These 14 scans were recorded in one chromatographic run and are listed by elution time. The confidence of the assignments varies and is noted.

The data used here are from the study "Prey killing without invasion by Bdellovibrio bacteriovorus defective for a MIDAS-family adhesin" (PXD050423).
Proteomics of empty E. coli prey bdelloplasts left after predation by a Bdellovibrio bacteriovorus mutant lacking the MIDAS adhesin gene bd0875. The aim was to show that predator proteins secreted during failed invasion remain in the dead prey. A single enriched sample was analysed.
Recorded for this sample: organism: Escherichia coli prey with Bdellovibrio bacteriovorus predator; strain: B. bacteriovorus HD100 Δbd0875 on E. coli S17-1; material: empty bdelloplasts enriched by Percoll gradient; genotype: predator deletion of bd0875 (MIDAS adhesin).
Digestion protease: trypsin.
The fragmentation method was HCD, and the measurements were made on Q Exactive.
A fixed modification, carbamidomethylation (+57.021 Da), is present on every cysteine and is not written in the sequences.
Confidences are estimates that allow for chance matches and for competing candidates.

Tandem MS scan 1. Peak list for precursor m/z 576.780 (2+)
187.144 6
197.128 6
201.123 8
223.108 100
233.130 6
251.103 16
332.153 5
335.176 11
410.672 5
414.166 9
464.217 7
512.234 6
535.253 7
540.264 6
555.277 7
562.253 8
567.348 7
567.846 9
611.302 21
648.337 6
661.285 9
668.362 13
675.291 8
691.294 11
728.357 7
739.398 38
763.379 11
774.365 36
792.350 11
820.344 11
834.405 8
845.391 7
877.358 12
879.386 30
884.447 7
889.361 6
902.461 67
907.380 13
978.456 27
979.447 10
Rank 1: SYYALAESVK plus a sodium ion in place of a proton (+21.982 Da), site not determined
How sure: very likely, 90%
Marked peaks: 223.108 -> a2, 251.103 -> b2, 414.166 -> b3, 555.277 -> y5, 668.362 -> y6, 739.398 -> y7, 792.350 -> a7, 820.344 -> b7, 879.386 -> a8, 884.447 -> y8-H2O, 902.461 -> y8, 907.380 -> b8

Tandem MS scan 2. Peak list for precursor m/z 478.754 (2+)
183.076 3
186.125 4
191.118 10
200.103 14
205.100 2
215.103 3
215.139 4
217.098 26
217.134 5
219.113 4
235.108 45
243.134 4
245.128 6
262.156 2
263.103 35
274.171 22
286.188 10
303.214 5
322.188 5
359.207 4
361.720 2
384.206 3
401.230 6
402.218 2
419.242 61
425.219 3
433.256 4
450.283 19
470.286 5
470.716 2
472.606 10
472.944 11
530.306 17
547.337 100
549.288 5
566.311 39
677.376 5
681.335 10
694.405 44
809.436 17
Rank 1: FDFPFRK
How sure: near certain, 99%
Modified residues: none
Calculated mass: 955.4916 Da
Matched intensity: 59%
Specificity: one end was not made by the enzyme
Marked peaks: 217.134 -> FP-CO internal, 235.108 -> a2, 245.128 -> FP internal, 263.103 -> b2, 274.171 -> y4++, 286.188 -> y2-NH3, 303.214 -> y2, 401.230 -> PFR internal, 433.256 -> y3-NH3, 450.283 -> y3, 530.306 -> y4-NH3, 547.337 -> y4, 677.376 -> y5-NH3, 694.405 -> y5, 809.436 -> y6

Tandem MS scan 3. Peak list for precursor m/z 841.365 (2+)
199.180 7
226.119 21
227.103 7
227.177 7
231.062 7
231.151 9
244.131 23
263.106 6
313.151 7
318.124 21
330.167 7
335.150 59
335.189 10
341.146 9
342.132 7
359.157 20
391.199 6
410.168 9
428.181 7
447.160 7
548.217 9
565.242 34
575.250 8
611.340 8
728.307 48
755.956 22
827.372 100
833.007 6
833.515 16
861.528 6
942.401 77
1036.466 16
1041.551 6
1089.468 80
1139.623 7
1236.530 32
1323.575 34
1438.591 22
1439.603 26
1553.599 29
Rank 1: KDDSFFDVYTECR
How sure: near certain, 99%
Modified residues: only the fixed ones
Calculated mass: 1680.7090 Da
Matched intensity: 78%
Specificity: one end was not made by the enzyme
Marked peaks: 226.119 -> b2-H2O, 227.103 -> b2-NH3, 231.062 -> DD internal, 244.131 -> b2, 318.124 -> y2-NH3, 335.150 -> y2, 341.146 -> b3-H2O, 342.132 -> b3-NH3, 359.157 -> b3, 410.168 -> FFD internal, 428.181 -> b7++, 548.217 -> y4-NH3, 565.242 -> y4, 575.250 -> b5-H2O, 728.307 -> y5, 827.372 -> y6, 942.401 -> y7, 1089.468 -> y8, 1236.530 -> y9, 1323.575 -> y10, 1438.591 -> y11, 1439.603 -> y11 isotope

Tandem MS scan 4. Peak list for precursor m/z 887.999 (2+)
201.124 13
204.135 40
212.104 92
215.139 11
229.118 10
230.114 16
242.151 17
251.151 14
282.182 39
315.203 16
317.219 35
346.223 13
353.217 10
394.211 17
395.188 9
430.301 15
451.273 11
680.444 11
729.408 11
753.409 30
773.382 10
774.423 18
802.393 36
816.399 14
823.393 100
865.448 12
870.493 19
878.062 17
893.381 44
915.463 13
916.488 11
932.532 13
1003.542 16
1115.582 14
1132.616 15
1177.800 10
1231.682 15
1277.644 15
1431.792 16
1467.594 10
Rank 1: GTAISLVEAHDHLLLGK isolated at M+1
How sure: near certain, 99%
Modified residues: none
Calculated mass: 1772.9785 Da
Matched intensity: 37%
Marked peaks: 204.135 -> y2, 212.104 -> b3-H2O, 230.114 -> b3, 317.219 -> y3, 430.301 -> y4, 680.444 -> y6, 753.409 -> b8-H2O, 932.532 -> y8, 1115.582 -> y10-NH3, 1132.616 -> y10, 1231.682 -> y11, 1431.792 -> y13

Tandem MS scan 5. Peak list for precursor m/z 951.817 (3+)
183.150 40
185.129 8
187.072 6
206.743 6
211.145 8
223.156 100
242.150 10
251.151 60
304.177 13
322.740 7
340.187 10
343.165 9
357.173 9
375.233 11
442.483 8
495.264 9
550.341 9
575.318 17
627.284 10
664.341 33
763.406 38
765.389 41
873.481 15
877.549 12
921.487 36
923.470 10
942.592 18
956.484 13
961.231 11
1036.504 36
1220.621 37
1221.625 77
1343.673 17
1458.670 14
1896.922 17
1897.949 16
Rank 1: HIAGGDLVKPIEVDGSNEM[+15.9949]GQLAESLR isolated at M+2
How sure: toss-up, 60%
Other possibilities: other (toss-up, 40%)
Marked peaks: 183.150 -> PI-CO internal, 185.129 -> IA internal, 211.145 -> PI internal, 223.156 -> a2, 242.150 -> QL internal, 251.151 -> b2, 304.177 -> b3-H2O, 340.187 -> PIE internal, 375.233 -> y3, 575.318 -> y5, 664.341 -> b7, 763.406 -> b8, 873.481 -> y8, 1036.504 -> y19-NH3++, 1896.922 -> y18-CH4SO

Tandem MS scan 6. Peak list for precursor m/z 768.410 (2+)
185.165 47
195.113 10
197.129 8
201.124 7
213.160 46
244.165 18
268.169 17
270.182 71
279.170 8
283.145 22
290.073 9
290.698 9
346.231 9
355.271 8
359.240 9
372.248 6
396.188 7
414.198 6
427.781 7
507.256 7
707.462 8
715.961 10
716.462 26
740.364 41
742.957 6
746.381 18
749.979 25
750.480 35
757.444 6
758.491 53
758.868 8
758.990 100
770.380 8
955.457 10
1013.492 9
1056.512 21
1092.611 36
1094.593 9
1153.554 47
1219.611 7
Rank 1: VLGLPTGGTPMTTYK
How sure: very likely, 90%
Modified residues: none
Calculated mass: 1534.8065 Da
Matched intensity: 38%
Specificity: one end was not made by the enzyme
Marked peaks: 185.165 -> a2, 213.160 -> b2, 268.169 -> GLP internal, 270.182 -> b3, 414.198 -> PTGGT internal, 740.364 -> y6, 955.457 -> y9, 1056.512 -> y10, 1153.554 -> y11

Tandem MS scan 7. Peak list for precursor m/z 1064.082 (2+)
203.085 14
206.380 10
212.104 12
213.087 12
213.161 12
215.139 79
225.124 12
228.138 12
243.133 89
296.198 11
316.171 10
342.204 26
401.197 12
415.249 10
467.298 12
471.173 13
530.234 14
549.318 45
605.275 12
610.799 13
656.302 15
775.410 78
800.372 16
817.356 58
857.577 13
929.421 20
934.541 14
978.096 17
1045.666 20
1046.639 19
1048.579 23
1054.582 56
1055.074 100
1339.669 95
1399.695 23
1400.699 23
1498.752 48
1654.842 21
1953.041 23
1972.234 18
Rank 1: ELVLGVVSHNFRPEFINR isolated at M+1
How sure: very likely, 90%
Modified residues: none
Calculated mass: 2125.1433 Da
Matched intensity: 57%
Marked peaks: 213.161 -> LV internal, 215.139 -> a2, 225.124 -> b2-H2O, 243.133 -> b2, 342.204 -> b3, 549.318 -> y4, 775.410 -> y6, 934.541 -> b9, 1048.579 -> b10, 1054.582 -> precursor-H2O++, 1055.074 -> precursor-NH3++, 1399.695 -> y11-NH3, 1400.699 -> y11-NH3 isotope, 1498.752 -> y12-NH3, 1654.842 -> y14-NH3

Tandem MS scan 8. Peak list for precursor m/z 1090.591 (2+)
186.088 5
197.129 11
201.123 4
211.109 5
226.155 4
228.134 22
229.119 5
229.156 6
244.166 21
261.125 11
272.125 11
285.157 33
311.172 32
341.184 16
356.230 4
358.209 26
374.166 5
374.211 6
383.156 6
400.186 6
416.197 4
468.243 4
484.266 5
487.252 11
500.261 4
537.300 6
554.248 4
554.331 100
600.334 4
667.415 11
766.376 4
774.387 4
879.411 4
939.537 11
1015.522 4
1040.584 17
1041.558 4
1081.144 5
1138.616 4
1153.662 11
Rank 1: VQGVDLGNMIITSGQIPVNPK
How sure: very likely, 90%
Modified residues: none
Calculated mass: 2179.1671 Da
Matched intensity: 81%
Specificity: one end was not made by the enzyme
Marked peaks: 186.088 -> QG internal, 197.129 -> PV internal, 201.123 -> DL-CO internal, 211.109 -> b2-NH3, 226.155 -> y2-H2O, 228.134 -> b2, 229.119 -> DL internal, 244.166 -> y2, 272.125 -> GVD internal, 285.157 -> b3, 311.172 -> PVN internal, 341.184 -> y3-NH3, 358.209 -> y3, 374.166 -> TSGQ internal, 400.186 -> QGVD internal, 416.197 -> LGNM internal, 537.300 -> y5-NH3, 554.331 -> y5, 667.415 -> y6, 766.376 -> b8-NH3, 939.537 -> y9, 1040.584 -> y10, 1153.662 -> y11

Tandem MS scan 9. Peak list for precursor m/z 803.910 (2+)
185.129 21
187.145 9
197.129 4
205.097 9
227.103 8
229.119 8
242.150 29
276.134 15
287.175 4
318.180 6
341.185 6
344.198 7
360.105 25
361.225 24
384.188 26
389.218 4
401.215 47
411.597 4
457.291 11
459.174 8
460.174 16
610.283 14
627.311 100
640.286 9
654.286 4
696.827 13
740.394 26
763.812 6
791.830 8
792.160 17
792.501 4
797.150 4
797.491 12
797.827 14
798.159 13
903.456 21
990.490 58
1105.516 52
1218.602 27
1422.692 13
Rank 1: LAGFLDSYIPEPER
How sure: near certain, 99%
Modified residues: none
Calculated mass: 1605.8039 Da
Matched intensity: 72%
Specificity: one end was not made by the enzyme
Marked peaks: 185.129 -> b2, 205.097 -> GF internal, 227.103 -> PE internal, 229.119 -> LD internal, 242.150 -> b3, 276.134 -> AGF internal, 318.180 -> GFL internal, 361.225 -> a4, 384.188 -> y3-NH3, 389.218 -> b4, 401.215 -> y3, 610.283 -> y5-NH3, 627.311 -> y5, 740.394 -> y6, 903.456 -> y7, 990.490 -> y8, 1105.516 -> y9, 1218.602 -> y10, 1422.692 -> y12

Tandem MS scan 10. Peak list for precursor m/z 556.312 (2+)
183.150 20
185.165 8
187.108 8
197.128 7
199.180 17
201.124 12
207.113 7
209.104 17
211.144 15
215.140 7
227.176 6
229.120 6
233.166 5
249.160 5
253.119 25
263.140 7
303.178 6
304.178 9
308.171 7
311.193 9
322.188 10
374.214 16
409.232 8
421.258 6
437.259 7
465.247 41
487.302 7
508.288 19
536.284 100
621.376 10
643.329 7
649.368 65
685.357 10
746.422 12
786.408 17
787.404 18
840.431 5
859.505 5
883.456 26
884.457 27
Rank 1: DLVHAIPLYA
How sure: near certain, 99%
Modified residues: none
Calculated mass: 1110.6073 Da
Matched intensity: 60%
Specificity: one end was not made by the enzyme
Marked peaks: 183.150 -> IP-CO internal, 201.124 -> a2, 209.104 -> HA internal, 211.144 -> IP internal, 229.120 -> b2, 253.119 -> y2, 308.171 -> VHA internal, 322.188 -> HAI internal, 421.258 -> LVHA internal, 465.247 -> b4, 508.288 -> a5, 536.284 -> b5, 621.376 -> a6, 649.368 -> b6, 746.422 -> b7, 859.505 -> b8

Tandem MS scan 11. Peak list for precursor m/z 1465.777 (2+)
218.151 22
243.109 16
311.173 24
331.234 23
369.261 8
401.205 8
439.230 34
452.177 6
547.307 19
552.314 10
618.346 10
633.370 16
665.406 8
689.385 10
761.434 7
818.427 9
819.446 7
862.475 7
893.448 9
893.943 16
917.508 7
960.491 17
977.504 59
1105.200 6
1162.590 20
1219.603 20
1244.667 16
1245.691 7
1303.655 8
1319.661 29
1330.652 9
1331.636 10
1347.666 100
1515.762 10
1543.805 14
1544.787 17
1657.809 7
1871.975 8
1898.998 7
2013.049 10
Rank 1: RLVTYQTDANGQPVNQILVEAATDIAK isolated at M+2
How sure: very likely, 95%
Modified residues: none
Calculated mass: 2927.5352 Da
Matched intensity: 78%
Marked peaks: 218.151 -> y2, 243.109 -> NQ internal, 311.173 -> PVN internal, 331.234 -> y3, 369.261 -> b3, 401.205 -> ATDI internal, 439.230 -> QPVN internal, 547.307 -> y5, 552.314 -> PVNQI internal, 618.346 -> y6, 633.370 -> b5, 689.385 -> y7, 761.434 -> b6, 818.427 -> y8, 862.475 -> b7, 893.448 -> b16++, 893.943 -> b16++ isotope, 917.508 -> y9, 960.491 -> b8-NH3, 977.504 -> b8, 1162.590 -> b10, 1219.603 -> b11, 1330.652 -> b12-NH3, 1347.666 -> b12, 1543.805 -> b14, 1657.809 -> b15, 1898.998 -> b17

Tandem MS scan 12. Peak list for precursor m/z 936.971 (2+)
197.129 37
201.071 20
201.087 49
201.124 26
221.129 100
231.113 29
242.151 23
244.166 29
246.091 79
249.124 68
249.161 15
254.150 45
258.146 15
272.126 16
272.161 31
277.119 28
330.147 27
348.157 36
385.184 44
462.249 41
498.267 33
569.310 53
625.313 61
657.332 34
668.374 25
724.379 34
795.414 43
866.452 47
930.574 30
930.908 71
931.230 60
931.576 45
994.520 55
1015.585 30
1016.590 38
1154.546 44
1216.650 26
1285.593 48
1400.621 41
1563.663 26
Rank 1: EFAEATGIDSLAVAIGTAH
How sure: very likely, 90%
Modified residues: none
Calculated mass: 1871.9265 Da
Matched intensity: 20%
Specificity: one end was not made by the enzyme
Marked peaks: 249.124 -> a2, 277.119 -> b2, 330.147 -> b3-H2O, 348.157 -> b3, 385.184 -> y4, 498.267 -> y5, 569.310 -> y6, 668.374 -> y7

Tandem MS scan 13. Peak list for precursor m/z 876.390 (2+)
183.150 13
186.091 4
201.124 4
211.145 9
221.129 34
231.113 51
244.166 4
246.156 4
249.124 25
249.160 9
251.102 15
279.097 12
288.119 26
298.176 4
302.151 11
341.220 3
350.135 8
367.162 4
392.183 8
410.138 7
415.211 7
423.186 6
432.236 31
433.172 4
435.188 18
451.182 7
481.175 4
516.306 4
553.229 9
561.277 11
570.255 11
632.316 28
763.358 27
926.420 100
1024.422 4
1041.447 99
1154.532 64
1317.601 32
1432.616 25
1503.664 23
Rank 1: FTADYIDYMAEWAR
How sure: near certain, 99%
Modified residues: none
Calculated mass: 1750.7661 Da
Matched intensity: 88%
Specificity: one end was not made by the enzyme
Marked peaks: 221.129 -> a2, 231.113 -> b2-H2O, 246.156 -> y2, 249.124 -> b2, 251.102 -> DY-CO internal, 279.097 -> DY internal, 288.119 -> TAD internal, 302.151 -> b3-H2O, 350.135 -> ADY internal, 392.183 -> DYI internal, 410.138 -> DYM internal, 415.211 -> y3-NH3, 432.236 -> y3, 435.188 -> b4, 451.182 -> TADY internal, 481.175 -> DYMA internal, 561.277 -> y4, 632.316 -> y5, 763.358 -> y6, 926.420 -> y7, 1024.422 -> y8-NH3, 1041.447 -> y8, 1154.532 -> y9, 1317.601 -> y10, 1432.616 -> y11, 1503.664 -> y12

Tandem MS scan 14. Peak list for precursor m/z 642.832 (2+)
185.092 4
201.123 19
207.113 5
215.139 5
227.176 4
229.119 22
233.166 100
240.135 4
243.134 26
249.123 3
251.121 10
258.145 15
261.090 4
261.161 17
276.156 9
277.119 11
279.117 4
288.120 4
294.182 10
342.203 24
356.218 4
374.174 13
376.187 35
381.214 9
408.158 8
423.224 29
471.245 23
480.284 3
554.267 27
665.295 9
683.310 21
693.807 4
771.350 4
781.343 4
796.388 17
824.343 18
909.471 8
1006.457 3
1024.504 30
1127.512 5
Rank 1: FIDILEMFEK
How sure: near certain, 99%
Modified residues: none
Calculated mass: 1283.6472 Da
Matched intensity: 87%
Specificity: one end was not made by the enzyme
Marked peaks: 201.123 -> ID-CO internal, 215.139 -> LE-CO internal, 227.176 -> IL internal, 229.119 -> ID internal, 233.166 -> a2, 243.134 -> LE internal, 249.123 -> FE-CO internal, 251.121 -> MF-CO internal, 258.145 -> y2-H2O, 261.090 -> EM internal, 261.161 -> b2, 276.156 -> y2, 277.119 -> FE internal, 279.117 -> MF internal, 342.203 -> IDI internal, 356.218 -> ILE internal, 374.174 -> LEM internal, 376.187 -> b3, 408.158 -> EMF internal, 423.224 -> y3, 471.245 -> DILE internal, 554.267 -> y4, 665.295 -> y5-H2O, 683.310 -> y5, 796.388 -> y6, 909.471 -> y7, 1024.504 -> y8